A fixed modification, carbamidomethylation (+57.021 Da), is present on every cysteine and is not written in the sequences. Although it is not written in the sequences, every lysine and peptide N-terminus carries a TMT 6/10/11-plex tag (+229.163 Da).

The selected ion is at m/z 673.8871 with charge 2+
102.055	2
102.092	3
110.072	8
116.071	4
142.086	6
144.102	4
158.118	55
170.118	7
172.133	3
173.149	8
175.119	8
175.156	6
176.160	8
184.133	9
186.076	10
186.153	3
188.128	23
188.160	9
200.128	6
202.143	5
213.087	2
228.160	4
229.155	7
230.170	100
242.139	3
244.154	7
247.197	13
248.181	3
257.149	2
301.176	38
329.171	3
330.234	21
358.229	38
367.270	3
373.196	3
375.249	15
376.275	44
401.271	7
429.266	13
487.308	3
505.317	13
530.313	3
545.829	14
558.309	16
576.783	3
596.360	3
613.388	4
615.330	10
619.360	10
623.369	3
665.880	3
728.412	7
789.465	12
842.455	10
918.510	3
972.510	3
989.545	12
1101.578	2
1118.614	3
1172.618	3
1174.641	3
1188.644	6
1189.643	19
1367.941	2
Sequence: QAEGLNEK - 99%
PTMs: only the fixed ones | Elemental formula: C52[13C]8H101N13[15N]2O19 | Bonds covered: 7 of 7 | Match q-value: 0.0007 | From protein: ATP-dependent DNA helicase Q1 (Recql, Q9Z129) | Location: 502-509 | Species: Mus musculus | Precursor neutral mass: 1345.760 Da | Order not fixed by the main ion series: none
Assignments: 230.170 cleaved tag; 376.275 y1; 358.229 b1; 330.234 a1; 558.309 b3; 429.266 b2; 505.317 y2; 989.545 y7; 789.465 y5; 842.455 b6; 619.360 y3; 615.330 b4; 728.412 b5; 401.271 a2; 918.510 y6; 487.308 y2-H2O; 972.510 y7-NH3; 530.313 a3; 102.055 E immonium

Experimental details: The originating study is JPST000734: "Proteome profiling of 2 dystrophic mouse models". Organism of origin: Mus musculus. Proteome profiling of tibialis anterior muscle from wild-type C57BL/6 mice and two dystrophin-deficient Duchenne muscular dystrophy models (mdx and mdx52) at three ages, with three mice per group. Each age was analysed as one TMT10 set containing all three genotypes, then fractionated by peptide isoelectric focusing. Experimental condition: strain: C57BL/6 background; material: tibialis anterior muscle; health: mixed: healthy and Duchenne muscular dystrophy models; multiplexed genotypes: wild type, mdx, mdx52 (3 mice each); fraction: IEF fraction 55. Proteins were cut into peptides with trypsin. Spectra from Q Exactive, fragmentation method HCD.